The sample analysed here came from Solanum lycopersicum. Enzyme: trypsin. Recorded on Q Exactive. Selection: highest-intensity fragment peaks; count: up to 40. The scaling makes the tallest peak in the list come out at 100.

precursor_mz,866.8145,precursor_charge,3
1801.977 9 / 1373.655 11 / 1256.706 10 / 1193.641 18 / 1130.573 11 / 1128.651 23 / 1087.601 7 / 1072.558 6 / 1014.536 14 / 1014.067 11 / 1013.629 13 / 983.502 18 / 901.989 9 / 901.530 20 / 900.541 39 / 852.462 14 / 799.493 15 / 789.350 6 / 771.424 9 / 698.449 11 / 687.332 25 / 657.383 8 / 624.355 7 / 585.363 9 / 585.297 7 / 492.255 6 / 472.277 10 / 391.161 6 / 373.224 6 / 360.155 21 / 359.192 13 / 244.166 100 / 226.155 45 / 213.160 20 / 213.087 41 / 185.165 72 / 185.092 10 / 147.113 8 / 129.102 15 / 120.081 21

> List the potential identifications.
VIPDFPKPGIMFQDITTLLLDPK
Confidence: 0.99
Runners-up: none

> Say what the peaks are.
120.081 -> F immonium, 129.102 -> y1-H2O, 147.113 -> y1, 185.092 -> int. PD-CO, 185.165 -> a2, 213.087 -> int. PD, 213.160 -> b2, 226.155 -> y2-H2O, 244.166 -> y2, 359.192 -> y3, 360.155 -> int. PDF, 373.224 -> int. FPK, 391.161 -> int. FQD, 472.277 -> y4, 585.363 -> y5, 624.355 -> int. PKPGIM, 698.449 -> y6, 799.493 -> y7, 900.541 -> y8, 1013.629 -> y9, 1014.067 -> y18^2, 1087.601 -> y19^2, 1128.651 -> y10, 1193.641 -> y21^2, 1256.706 -> y11, 1801.977 -> y16